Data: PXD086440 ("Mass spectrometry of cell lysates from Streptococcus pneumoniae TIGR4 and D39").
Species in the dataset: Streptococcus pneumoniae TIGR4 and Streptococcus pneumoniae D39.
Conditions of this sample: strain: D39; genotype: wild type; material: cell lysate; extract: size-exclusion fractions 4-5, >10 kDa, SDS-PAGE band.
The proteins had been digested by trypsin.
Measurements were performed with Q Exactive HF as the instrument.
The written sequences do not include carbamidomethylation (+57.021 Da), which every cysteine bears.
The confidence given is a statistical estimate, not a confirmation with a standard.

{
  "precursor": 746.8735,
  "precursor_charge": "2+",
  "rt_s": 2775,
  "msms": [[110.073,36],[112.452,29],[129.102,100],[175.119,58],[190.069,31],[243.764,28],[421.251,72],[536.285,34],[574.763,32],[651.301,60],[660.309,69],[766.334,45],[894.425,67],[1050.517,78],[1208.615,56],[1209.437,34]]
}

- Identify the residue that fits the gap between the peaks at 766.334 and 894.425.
  Gap 128.091: lysine (K), residue mass 128.095.

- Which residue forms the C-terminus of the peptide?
  Arginine (R).

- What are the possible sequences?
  {"GVQGTGVKDDDFVR": "high, 99%"}

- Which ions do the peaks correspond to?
  129.102 is a2; 1050.517 is y9; 421.251 is y3; 660.309 is y12-NH3(2+); 894.425 is y7; 651.301 is y5; 175.119 is y1; 766.334 is y6; 536.285 is y4

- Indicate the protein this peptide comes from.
  DNA gyrase subunit A (gyrA, P72524, Streptococcus pneumoniae), residues 530 to 543.

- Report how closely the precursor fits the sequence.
  Taking 746.8732 as the calculated m/z, the error equals +0.5 ppm.

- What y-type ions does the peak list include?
  y1, y3, y4, y5, y6, y7 and y9.

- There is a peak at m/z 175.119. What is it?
  m/z: 175.119 | Ion: y1 | Description: the last residue (R), charge 1+